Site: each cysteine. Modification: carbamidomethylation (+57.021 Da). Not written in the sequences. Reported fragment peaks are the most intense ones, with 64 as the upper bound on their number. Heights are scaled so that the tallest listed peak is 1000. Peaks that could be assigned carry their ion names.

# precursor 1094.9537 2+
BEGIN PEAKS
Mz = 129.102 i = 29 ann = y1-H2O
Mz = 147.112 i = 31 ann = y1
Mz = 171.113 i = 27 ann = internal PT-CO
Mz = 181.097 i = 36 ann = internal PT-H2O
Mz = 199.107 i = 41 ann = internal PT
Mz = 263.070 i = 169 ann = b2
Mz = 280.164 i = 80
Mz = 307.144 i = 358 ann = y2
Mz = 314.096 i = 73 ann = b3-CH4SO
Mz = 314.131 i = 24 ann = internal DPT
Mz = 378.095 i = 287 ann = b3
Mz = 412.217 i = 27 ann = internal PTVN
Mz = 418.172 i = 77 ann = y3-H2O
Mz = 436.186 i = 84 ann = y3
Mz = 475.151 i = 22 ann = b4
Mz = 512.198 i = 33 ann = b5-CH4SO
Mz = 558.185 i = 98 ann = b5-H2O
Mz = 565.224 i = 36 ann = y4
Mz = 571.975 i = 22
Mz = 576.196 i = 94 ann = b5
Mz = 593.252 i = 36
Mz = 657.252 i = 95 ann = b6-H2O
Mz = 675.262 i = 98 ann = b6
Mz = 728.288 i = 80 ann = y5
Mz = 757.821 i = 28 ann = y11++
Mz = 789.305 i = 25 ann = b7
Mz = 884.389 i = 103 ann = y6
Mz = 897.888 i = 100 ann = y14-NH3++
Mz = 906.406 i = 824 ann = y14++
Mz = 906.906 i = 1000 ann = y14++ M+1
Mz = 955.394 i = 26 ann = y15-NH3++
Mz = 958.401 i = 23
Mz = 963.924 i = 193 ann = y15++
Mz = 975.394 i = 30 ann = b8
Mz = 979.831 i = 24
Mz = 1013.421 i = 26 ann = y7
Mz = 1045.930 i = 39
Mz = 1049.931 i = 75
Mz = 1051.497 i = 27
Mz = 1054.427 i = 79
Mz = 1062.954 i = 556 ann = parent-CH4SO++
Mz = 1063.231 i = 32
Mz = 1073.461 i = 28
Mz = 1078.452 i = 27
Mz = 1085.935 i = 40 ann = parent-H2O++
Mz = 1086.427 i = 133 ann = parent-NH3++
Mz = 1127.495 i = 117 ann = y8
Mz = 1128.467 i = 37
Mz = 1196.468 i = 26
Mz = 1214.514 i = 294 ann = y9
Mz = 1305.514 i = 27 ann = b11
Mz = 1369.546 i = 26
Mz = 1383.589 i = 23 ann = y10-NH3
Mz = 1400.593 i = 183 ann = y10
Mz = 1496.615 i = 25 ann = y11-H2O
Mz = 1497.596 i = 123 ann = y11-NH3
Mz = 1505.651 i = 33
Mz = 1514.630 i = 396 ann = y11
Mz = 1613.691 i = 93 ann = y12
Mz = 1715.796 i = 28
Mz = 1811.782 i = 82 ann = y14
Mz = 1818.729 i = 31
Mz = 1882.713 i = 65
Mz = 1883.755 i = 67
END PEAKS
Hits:
#1 M[Oxidation]DDPTVNWSNERYEECK (confident, 99%)
Share of listed intensity explained: 89%
Backbone bonds with an ion: 15 of 16
Protein: Eukaryotic peptide chain release factor GTP-binding subunit ERF3A (GSPT1, P15170)
Location: 222-238
Protein's organism: Homo sapiens
Order taken from the database: M1-D2

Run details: This one is from Homo sapiens. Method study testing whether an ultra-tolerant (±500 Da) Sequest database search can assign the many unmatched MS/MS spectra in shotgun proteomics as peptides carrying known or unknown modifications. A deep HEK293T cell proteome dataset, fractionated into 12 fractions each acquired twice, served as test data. The proteins had been digested by trypsin. Fragmentation: HCD.